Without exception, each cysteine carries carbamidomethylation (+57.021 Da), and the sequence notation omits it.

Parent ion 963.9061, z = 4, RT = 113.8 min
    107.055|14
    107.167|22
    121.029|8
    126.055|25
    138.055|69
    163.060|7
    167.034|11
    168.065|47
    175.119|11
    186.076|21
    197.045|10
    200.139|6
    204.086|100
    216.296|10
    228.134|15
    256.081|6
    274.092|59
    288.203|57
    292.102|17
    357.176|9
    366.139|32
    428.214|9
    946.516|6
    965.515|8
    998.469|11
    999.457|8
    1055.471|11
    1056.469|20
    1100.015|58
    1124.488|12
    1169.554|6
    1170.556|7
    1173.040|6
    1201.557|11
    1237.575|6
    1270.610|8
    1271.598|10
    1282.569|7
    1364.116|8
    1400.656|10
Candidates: no peptide assigned
Observed mass: 3851.595 Da

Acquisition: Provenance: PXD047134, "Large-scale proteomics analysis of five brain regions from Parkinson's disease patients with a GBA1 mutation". In terms of species, the sample is from Homo sapiens. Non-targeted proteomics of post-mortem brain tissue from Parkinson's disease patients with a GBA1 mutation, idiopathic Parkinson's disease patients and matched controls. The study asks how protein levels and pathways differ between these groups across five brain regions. Sample conditions: material: brain tissue; clinical group: idiopathic Parkinson's disease. For digestion, trypsin was used. Spectra were recorded on Q Exactive HF using HCD fragmentation.